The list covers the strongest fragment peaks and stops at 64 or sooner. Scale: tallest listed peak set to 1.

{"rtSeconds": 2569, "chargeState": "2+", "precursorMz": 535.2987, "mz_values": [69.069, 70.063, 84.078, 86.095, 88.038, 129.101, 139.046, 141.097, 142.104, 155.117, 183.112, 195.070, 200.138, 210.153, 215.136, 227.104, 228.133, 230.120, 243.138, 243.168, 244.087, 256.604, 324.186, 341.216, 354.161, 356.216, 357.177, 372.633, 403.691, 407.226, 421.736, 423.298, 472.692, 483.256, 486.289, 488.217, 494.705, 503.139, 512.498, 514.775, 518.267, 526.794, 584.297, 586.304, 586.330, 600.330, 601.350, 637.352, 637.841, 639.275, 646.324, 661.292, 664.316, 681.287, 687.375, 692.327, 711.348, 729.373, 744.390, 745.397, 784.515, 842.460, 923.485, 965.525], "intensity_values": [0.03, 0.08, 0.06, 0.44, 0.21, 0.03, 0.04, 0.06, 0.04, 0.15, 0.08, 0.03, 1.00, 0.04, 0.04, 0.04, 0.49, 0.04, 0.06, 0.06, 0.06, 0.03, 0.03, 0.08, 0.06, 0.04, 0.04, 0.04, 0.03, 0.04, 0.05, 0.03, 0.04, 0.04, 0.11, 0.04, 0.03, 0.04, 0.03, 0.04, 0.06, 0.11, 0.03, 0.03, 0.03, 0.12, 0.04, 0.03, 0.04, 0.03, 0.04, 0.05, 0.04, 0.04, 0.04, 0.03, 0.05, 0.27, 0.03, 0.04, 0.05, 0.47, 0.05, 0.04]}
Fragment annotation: 486.289 = y4, 600.330 = y5, 729.373 = y6, 842.460 = y7, 421.736 = y7++, 228.133 = b2, 341.216 = b3, 584.297 = b5, 923.485 = b8, 129.101 = y1-H2O, 243.168 = y2-NH3, 324.186 = b3-NH3, 664.316 = b6-NH3, 200.138 = a2, 356.216 = int ILE, 357.177 = int LEN, 70.063 = immonium P, 86.095 = immonium L/I
Proposed sequence: NILENPELK
Match confidence: high, 95%
Chemical formula: C47H80N12O16
Monoisotopic mass: 1068.5815 Da
Mass error: +1.2 ppm
Explained intensity: 60%
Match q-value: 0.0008
Measured neutral mass: 1068.583 Da

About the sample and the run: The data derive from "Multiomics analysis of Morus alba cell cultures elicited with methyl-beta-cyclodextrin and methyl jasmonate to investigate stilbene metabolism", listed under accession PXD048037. Source organism: Morus alba. The sample: material: suspension culture cells; extract: total protein, phenol extraction, tryptic digest. The proteins were cleaved with trypsin. Acquired on 6550 iFunnel Q-TOF LC/MS with CID.